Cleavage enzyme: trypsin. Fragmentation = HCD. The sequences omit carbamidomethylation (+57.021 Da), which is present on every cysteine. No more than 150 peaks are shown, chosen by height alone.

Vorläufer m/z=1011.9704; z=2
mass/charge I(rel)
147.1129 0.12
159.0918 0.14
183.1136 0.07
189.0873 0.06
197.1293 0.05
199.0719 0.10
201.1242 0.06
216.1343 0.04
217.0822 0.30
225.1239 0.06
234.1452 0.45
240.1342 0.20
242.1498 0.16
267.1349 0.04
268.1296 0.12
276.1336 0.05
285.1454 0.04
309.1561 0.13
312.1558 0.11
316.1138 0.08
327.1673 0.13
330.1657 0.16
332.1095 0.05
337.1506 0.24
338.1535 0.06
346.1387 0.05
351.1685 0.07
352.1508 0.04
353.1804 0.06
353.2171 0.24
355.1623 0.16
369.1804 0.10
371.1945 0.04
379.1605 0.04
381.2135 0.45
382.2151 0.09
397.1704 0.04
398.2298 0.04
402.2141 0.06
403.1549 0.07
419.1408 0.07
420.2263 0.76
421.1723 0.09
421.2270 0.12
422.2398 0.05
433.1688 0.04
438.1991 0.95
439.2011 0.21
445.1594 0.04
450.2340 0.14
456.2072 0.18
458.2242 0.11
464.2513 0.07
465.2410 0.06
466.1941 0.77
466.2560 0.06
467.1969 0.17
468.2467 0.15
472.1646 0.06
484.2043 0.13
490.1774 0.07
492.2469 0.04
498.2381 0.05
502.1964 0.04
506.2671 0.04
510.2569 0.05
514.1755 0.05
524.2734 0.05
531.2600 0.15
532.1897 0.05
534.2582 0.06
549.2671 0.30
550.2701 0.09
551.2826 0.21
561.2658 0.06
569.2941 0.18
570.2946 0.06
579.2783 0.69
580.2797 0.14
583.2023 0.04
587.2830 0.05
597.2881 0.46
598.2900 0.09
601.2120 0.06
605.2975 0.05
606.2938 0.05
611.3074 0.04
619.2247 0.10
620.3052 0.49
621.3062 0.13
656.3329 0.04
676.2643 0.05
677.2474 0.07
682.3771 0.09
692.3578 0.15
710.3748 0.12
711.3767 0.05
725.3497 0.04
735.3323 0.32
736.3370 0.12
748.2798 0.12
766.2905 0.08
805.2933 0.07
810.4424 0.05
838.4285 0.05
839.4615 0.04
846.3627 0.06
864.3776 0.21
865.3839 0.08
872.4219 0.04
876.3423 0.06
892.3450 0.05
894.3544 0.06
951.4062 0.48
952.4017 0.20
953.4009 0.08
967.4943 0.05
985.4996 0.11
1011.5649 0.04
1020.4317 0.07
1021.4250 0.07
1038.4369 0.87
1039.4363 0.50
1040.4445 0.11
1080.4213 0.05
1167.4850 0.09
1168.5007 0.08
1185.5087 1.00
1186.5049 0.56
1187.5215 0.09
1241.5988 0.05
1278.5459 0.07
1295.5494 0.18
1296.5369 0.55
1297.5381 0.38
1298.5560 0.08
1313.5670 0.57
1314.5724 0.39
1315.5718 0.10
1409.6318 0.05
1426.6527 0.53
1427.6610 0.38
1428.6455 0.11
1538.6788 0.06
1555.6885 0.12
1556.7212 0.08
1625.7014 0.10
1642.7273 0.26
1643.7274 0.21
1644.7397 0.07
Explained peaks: 147.11 [y1] | 159.09 [Imm-W] | 183.11 [internal-IS-H2O] | 189.09 [internal-SE-CO] | 199.07 [internal-SE-H2O] | 201.12 [internal-IS] | 216.13 [y2-H2O] | 217.08 [internal-SE] | 234.15 [y2] | 240.13 [a3] | 242.15 [internal-IQ] | 268.13 [b3] | 276.13 [internal-QF] | 312.16 [internal-ISE-H2O] | 316.11 [internal-EDA] | 330.17 [internal-ISE] | 332.11 [internal-SED] | 353.18 [internal-EIQ-H2O] | 353.22 [a4] | 371.19 [internal-EIQ] | 381.21 [b4] | 382.22 [b4 isotope] | 402.21 [y3-H2O] | 419.14 [internal-SSED] | 420.23 [y3] | 421.23 [y3 isotope] | 445.16 [internal-EDAE] | 450.23 [b5-H2O] | 458.22 [internal-SEIQ] | 468.25 [b5] | 502.20 [internal-DAEW] | 531.26 [y4-H2O] | 549.27 [y4] | 550.27 [y4 isotope] | 569.29 [a6] | 570.29 [a6 isotope] | 579.28 [b6-H2O] | 580.28 [b6-H2O isotope] | 597.29 [b6] | 598.29 [b6 isotope] | 620.31 [y5] | 621.31 [y5 isotope] | 682.38 [a7] | 692.36 [b7-H2O] | 710.37 [b7] | 711.38 [b7 isotope] | 735.33 [y6] | 736.34 [y6 isotope] | 810.44 [a8] | 838.43 [b8] | 846.36 [y7-H2O] | 864.38 [y7] | 865.38 [y7 isotope] | 951.41 [y8] | 952.40 [y8 isotope] | 953.40 [y8 2nd isotope] | 967.49 [b9-H2O] | 985.50 [b9] | 1020.43 [y9-H2O] | 1038.44 [y9] | 1039.44 [y9 isotope] | 1040.44 [y9 2nd isotope] | 1185.51 [y10] | 1186.50 [y10 isotope] | 1295.55 [y11-H2O] | 1296.54 [y11-NH3] | 1297.54 [y11-NH3 isotope] | 1313.57 [y11] | 1314.57 [y11 isotope] | 1315.57 [y11 2nd isotope] | 1409.63 [y12-NH3] | 1426.65 [y12] | 1427.66 [y12 isotope] | 1538.68 [y13-NH3] | 1555.69 [y13] | 1625.70 [y14-NH3] | 1642.73 [y14] | 1643.73 [y14 isotope] | 1644.74 [y14 2nd isotope]
Best candidate: N[Ammonia-loss]GLISEIQFSSEDAEWSK
Certainty: 70%
Not ruled out: none in contention